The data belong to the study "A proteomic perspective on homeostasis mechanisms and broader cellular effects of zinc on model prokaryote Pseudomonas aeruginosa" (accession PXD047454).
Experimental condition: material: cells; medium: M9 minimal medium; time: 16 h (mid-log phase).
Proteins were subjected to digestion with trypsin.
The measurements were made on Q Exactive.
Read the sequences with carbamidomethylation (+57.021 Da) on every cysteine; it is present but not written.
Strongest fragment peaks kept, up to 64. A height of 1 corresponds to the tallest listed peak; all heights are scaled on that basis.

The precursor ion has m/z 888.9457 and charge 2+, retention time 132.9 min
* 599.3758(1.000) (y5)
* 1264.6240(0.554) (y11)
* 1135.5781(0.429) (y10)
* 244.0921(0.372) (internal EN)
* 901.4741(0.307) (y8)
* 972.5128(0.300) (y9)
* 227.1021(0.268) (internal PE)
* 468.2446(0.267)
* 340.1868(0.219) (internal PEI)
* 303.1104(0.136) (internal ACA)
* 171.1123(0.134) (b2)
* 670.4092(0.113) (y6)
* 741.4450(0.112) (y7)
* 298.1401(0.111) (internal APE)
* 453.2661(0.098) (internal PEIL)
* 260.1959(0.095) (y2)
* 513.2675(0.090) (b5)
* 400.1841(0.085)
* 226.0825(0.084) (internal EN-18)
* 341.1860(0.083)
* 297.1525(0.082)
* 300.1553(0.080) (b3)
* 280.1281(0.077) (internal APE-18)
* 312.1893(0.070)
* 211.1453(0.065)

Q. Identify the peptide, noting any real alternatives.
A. GIENVEYACAAPEILK
Estimated probability: 99%

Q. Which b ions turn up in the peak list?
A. b2, b3 and b5.

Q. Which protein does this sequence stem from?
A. Malonate-semialdehyde dehydrogenase (bauC, Q9I702), residues 104 to 119.

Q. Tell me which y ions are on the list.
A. y2, y5, y6, y7, y8, y9, y10 and y11.

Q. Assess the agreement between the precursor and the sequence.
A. Theoretical m/z = 888.9455, thus error = +0.3 ppm.